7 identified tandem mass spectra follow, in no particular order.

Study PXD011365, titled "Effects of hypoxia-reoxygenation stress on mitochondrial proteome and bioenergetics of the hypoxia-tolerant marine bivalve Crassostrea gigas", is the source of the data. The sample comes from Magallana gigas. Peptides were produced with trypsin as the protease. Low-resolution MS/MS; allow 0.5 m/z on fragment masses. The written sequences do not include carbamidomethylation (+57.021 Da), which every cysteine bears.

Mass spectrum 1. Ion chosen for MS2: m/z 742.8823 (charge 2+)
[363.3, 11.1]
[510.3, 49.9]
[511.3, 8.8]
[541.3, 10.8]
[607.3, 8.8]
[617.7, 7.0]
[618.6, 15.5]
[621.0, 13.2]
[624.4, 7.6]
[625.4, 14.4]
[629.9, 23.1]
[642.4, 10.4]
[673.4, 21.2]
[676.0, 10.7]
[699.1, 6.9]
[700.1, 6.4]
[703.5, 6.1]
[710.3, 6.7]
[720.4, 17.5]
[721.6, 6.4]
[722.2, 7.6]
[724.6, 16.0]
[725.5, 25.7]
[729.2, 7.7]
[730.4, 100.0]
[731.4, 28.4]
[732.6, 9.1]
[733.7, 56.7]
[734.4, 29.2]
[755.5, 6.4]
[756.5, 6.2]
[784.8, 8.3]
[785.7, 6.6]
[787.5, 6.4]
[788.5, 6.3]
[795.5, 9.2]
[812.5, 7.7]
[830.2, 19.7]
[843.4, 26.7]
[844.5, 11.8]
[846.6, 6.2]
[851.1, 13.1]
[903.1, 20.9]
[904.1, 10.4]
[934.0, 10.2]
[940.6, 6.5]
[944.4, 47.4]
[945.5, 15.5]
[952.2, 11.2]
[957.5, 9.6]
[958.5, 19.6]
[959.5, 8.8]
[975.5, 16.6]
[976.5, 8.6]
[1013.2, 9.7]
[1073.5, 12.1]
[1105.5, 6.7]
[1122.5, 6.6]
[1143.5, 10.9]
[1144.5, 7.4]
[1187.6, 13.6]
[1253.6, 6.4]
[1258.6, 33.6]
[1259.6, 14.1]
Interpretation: LIANETLGYFMGR
Estimated confidence: secure
Explained intensity: 63% | Neutral mass: 1483.750 Da
Peak labels: y3 at 363.3; y4 at 510.3; y4 M+1 at 511.3; b5 at 541.3; b6-H2O at 624.4; b6-NH3 at 625.4; y11++ at 629.9; b6 at 642.4; y5 at 673.4; y6 at 730.4; y6 M+1 at 731.4; prec-H2O++ at 733.7; b7 at 755.5; b8-NH3 at 795.5; b8 at 812.5; y7 at 843.4; y7 M+1 at 844.5; y8 at 944.4; y8 M+1 at 945.5; b9-H2O at 957.5; b9-NH3 at 958.5; b9-NH3 M+1 at 959.5; b9 at 975.5; b9 M+1 at 976.5; y9 at 1073.5; b10-NH3 at 1105.5; b10 at 1122.5; y10 at 1187.6; b11 at 1253.6; y11 at 1258.6; y11 M+1 at 1259.6

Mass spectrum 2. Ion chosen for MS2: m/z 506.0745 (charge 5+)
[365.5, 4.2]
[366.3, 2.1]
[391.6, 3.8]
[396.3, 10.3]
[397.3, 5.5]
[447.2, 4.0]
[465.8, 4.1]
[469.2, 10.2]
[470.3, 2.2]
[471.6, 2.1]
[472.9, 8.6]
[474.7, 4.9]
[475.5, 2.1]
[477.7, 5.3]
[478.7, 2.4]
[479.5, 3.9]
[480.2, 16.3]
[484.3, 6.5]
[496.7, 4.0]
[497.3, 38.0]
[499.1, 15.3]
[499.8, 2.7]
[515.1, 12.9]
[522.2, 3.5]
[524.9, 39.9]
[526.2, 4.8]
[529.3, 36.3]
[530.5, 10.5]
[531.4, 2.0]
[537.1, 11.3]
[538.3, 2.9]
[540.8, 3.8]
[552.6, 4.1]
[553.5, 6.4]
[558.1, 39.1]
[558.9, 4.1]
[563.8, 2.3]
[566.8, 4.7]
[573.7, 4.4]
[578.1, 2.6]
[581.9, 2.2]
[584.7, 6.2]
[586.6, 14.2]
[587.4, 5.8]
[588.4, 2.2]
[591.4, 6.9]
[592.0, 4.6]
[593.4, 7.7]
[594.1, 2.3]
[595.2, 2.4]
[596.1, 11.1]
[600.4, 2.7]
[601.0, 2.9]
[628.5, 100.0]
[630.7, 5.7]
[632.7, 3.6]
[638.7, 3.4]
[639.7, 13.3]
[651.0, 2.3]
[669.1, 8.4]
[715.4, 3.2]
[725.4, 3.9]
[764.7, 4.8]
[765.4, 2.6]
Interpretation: QGLDEAEKILEKIDTLHLDFAK
Estimated confidence: secure
Explained intensity: 11% | Protein: Alpha-actinin, sarcomeric (CGI_10003110, K1RH58) | Species: Magallana gigas | Neutral mass: 2525.336 Da
Peak labels: b4-H2O at 396.3; y8++ at 472.9; y4 at 480.2; y13+++ or a5 at 515.1; y5 at 593.4; b12-H2O++ at 669.1

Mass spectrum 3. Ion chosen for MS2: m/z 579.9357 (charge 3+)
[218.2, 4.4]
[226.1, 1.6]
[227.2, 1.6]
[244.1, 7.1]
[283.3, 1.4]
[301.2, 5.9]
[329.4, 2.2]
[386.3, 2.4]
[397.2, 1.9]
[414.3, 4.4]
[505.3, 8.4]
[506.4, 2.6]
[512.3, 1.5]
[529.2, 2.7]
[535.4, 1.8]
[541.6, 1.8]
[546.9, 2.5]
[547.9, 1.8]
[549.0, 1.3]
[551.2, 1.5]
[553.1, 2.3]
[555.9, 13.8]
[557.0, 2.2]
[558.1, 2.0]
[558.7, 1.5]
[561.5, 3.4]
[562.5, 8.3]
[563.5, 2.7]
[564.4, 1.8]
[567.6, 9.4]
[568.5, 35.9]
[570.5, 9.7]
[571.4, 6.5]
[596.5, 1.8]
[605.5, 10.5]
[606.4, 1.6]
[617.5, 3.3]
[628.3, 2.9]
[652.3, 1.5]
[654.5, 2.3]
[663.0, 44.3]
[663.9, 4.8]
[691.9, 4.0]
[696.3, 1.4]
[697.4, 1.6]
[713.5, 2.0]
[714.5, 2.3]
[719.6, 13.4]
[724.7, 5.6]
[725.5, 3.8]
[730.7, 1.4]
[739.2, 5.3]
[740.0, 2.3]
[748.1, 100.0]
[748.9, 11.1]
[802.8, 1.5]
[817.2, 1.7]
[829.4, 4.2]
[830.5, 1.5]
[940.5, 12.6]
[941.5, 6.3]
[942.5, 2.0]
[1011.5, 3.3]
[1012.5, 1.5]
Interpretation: DQGLDVTKDNM[Oxidation]AMQR
Estimated confidence: probable
Also possible: DQGLDVTKDNMAM[Oxidation]QR, outside chance
Positional isomers that this scan does not fully resolve.
Explained intensity: 52% | Neutral mass: 1736.785 Da
Peak labels, taking the likeliest candidate: b2 at 244.1; b3 at 301.2; b4 at 414.3; y4 at 505.3; y4 M+1 at 506.4; b5 at 529.2; y9++ at 555.9; y10++ at 605.5; b11++ at 617.5; b6 at 628.3; y11++ at 663.0; y12++ at 719.6; y13++ at 748.1

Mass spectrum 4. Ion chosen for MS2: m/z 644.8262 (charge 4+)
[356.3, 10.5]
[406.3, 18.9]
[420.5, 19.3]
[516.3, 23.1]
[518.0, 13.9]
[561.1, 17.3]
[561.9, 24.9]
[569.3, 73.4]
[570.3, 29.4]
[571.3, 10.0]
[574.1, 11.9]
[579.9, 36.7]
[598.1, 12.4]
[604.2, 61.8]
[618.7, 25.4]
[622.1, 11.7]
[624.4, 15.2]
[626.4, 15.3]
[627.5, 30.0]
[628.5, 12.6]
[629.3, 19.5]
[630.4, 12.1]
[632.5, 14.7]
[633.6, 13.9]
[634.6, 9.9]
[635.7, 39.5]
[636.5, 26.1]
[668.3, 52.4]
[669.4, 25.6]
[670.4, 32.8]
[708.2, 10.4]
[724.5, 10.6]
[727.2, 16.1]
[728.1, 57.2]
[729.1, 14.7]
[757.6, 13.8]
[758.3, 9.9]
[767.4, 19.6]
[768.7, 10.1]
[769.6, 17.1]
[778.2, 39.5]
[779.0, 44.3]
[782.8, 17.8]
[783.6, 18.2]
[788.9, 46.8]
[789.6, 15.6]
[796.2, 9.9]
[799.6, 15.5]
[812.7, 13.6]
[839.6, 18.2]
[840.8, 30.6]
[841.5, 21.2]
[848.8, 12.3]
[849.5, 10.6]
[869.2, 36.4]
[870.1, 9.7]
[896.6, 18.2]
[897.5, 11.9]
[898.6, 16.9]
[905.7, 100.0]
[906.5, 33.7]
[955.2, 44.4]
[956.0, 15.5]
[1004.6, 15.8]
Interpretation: VINAPIFHVNADYPEEVVYVCK
Estimated confidence: probable
Explained intensity: 35% | Neutral mass: 2575.276 Da
Peak labels: y3 at 406.3; y4 at 569.3; y4 M+1 at 570.3; y5 at 668.3; y5 M+1 at 669.4; b13++ at 728.1; y6 at 767.4; y20+++ at 788.9; b15++ at 840.8; y7 or b16-H2O++ at 896.6; b16++ at 905.7; b17++ at 955.2; b18++ at 1004.6

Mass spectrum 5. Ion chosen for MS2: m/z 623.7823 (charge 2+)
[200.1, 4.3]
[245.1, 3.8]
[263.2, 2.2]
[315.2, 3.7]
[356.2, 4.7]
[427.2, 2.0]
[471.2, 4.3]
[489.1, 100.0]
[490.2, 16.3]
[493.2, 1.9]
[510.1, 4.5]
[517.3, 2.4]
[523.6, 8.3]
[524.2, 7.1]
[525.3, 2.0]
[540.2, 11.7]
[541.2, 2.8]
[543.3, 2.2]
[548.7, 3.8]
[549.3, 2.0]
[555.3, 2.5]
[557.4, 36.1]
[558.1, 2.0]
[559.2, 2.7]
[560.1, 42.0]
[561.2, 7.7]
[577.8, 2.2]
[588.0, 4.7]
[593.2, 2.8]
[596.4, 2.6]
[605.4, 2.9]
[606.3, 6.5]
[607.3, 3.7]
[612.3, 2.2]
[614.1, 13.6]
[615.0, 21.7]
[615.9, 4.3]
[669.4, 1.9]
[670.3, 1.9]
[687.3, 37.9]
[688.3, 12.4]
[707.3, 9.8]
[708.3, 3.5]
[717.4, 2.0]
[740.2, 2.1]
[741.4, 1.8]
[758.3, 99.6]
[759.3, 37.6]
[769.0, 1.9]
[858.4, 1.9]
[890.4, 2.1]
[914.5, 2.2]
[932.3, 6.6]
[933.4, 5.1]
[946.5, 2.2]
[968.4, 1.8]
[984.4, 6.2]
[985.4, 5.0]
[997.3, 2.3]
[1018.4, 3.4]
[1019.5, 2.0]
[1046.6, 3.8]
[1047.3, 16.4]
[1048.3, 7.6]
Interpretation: AKDPQFAPEED
Estimated confidence: secure
Explained intensity: 79% | Neutral mass: 1245.550 Da
Peak labels: b2 at 200.1; y2 at 263.2; b3 at 315.2; y4-H2O at 471.2; y4 at 489.1; y4 M+1 at 490.2; b5 at 540.2; b5 M+1 at 541.2; b10++ at 557.4; y5 at 560.1; y5 M+1 at 561.2; prec-H2O++ at 615.0; b6 at 687.3; b6 M+1 at 688.3; y6 at 707.3; y6 M+1 at 708.3; b7-H2O at 740.2; b7 at 758.3; b7 M+1 at 759.3; y8 at 932.3; y8 M+1 at 933.4; b9 at 984.4; y9 at 1047.3; y9 M+1 at 1048.3

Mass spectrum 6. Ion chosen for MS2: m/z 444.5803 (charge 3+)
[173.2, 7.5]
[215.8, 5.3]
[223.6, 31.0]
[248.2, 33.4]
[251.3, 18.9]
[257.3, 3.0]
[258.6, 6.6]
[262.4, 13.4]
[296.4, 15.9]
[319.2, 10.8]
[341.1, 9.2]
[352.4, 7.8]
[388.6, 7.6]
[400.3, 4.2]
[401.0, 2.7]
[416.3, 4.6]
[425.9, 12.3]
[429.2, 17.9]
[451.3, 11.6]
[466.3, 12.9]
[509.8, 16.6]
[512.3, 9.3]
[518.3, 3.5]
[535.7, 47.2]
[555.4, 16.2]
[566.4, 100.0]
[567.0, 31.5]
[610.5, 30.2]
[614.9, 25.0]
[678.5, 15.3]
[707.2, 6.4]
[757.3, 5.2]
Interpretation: LSLSGLLDRDSR
Estimated confidence: probable
Explained intensity: 35% | Neutral mass: 1330.719 Da
Peak labels: a2 at 173.2; b8++ at 400.3; y8++ at 466.3; y9++ at 509.8; b10++ at 535.7; y10++ at 566.4

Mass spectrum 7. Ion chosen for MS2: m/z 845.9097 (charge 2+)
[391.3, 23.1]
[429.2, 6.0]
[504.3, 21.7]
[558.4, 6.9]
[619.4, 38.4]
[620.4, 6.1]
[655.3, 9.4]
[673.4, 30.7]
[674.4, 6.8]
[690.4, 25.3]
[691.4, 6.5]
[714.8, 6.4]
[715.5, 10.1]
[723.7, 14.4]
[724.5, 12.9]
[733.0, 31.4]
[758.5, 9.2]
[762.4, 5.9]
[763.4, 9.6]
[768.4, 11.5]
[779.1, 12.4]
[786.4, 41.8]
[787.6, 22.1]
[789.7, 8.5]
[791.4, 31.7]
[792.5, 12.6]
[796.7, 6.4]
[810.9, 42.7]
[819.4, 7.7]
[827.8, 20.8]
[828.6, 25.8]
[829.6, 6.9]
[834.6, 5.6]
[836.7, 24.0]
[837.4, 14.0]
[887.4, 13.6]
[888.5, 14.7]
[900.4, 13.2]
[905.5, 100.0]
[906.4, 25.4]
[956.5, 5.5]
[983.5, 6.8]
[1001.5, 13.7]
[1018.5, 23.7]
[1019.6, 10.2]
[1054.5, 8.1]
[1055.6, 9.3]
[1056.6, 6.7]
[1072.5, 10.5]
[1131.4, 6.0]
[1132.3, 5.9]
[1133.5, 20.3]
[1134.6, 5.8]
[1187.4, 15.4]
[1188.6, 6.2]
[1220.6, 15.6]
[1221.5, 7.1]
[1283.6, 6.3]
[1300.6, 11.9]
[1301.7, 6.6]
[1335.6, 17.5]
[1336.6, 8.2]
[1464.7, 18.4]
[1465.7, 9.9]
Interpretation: LIEDSDINTADITDR
Estimated confidence: secure
Explained intensity: 74% | Neutral mass: 1689.805 Da
Peak labels: y3 at 391.3; y4 at 504.3; b5 at 558.4; y5 at 619.4; y5 M+1 at 620.4; b6-H2O at 655.3; b6 at 673.4; b6 M+1 at 674.4; y6 at 690.4; y6 M+1 at 691.4; y13++ at 733.0; b7-H2O at 768.4; b7 at 786.4; b7 M+1 at 787.6; y14++ at 789.7; y7 at 791.4; y7 M+1 at 792.5; y8-H2O at 887.4; y8-NH3 at 888.5; b8 at 900.4; y8 at 905.5; y8 M+1 at 906.4; b9-H2O at 983.5; b9 at 1001.5; y9 at 1018.5; y9 M+1 at 1019.6; b10-H2O at 1054.5; b10-NH3 at 1055.6; b10-NH3 M+1 at 1056.6; b10 at 1072.5; y10 at 1133.5; y10 M+1 at 1134.6; b11 at 1187.4; b11 M+1 at 1188.6; y11 at 1220.6; y11 M+1 at 1221.5; b12-NH3 at 1283.6; b12 at 1300.6; b12 M+1 at 1301.7; y12 at 1335.6; y12 M+1 at 1336.6; y13 at 1464.7; y13 M+1 at 1465.7